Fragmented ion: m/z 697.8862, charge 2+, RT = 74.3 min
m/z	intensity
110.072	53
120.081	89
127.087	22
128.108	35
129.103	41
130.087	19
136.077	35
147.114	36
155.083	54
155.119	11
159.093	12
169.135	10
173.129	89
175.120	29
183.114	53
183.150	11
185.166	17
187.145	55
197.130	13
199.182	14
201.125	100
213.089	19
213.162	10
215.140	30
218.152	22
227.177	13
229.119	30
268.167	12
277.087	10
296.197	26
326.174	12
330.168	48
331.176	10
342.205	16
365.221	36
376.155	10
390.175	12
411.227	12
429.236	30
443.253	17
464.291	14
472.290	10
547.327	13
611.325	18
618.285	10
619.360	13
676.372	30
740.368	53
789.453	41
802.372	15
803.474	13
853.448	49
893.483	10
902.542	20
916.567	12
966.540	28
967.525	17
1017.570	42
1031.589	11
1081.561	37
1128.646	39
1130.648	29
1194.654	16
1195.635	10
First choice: VTLDLLEM(ox)VFAK
Match confidence: 40%
Next best: VTLDLIEM(ox)VFAK [40%]; VTIDLLEM(ox)VFAK [15%]
Leucine and isoleucine cannot be told apart here.
Ions assigned, assuming the first:
110.072	53	?
120.081	89	Imm-F
127.087	22	?
128.108	35	?
129.103	41	y1-18
130.087	19	y1-17
136.077	35	?
147.114	36	y1
155.083	54	?
155.119	11	?
159.093	12	?
169.135	10	?
173.129	89	a2
175.120	29	?
183.114	53	b2-18
183.150	11	?
185.166	17	?
187.145	55	internal TL-28
197.130	13	internal TL-18
199.182	14	internal LL-28
201.125	100	b2
213.089	19	?
213.162	10	?
215.140	30	internal TL
218.152	22	y2
227.177	13	internal LL
229.119	30	internal LD
268.167	12	?
277.087	10	internal EM(ox)
296.197	26	b3-18
326.174	12	?
330.168	48	internal TLD
331.176	10	?
342.205	16	internal LDL
365.221	36	y3
376.155	10	internal EM(ox)V
390.175	12	internal LEM(ox)
411.227	12	b4-18
429.236	30	b4
443.253	17	internal TLDL
464.291	14	y4
472.290	10	?
547.327	13	y5-64
611.325	18	y5
618.285	10	?
619.360	13	?
676.372	30	y6-64
740.368	53	y6
789.453	41	y7-64
802.372	15	?
803.474	13	?
853.448	49	y7
893.483	10	?
902.542	20	y8-64
916.567	12	?
966.540	28	y8
967.525	17	?
1017.570	42	y9-64
1031.589	11	?
1081.561	37	y9
1128.646	39	?
1130.648	29	y10-64
1194.654	16	y10
1195.635	10	?

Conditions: Protease for the digest: trypsin. These are HCD spectra.